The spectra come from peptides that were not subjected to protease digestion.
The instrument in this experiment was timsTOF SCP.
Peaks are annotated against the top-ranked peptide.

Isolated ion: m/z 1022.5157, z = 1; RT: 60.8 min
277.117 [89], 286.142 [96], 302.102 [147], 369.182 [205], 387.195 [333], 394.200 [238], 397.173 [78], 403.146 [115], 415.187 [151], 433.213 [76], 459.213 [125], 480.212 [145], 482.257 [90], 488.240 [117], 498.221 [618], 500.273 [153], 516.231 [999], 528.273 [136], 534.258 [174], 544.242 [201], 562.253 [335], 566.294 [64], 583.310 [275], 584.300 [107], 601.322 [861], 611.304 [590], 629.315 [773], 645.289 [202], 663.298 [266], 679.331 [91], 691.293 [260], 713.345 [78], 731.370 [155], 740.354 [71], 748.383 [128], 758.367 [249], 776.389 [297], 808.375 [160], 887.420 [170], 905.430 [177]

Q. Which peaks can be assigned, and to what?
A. 277.12 [internal-FE] | 286.14 [internal-DGI] | 302.10 [internal-EDG] | 394.20 [y3] | 415.19 [internal-IEDG] | 433.21 [internal-DGIF] | 459.21 [b4] | 488.24 [a5] | 498.22 [b5-H2O] | 516.23 [b5] | 601.32 [a6] | 611.30 [b6-H2O] | 629.32 [b6] | 679.33 [y6] | 748.38 [a7] | 758.37 [b7-H2O] | 776.39 [b7] | 808.38 [y7] | 887.42 [b8-H2O] | 905.43 [b8]

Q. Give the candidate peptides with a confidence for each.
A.
1. TIEDGIFEV [0.99]

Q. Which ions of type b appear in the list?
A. b4, b5, b6, b7 and b8.

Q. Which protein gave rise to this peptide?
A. Heat shock-related 70 kDa protein 2 (HSPA2, P54652), residues 214 to 222 (shared; other genes: 1).

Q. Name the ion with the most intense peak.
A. The identity of the m/z 516.231 peak is b5: the first 5 residues (TIEDG), charge 1+.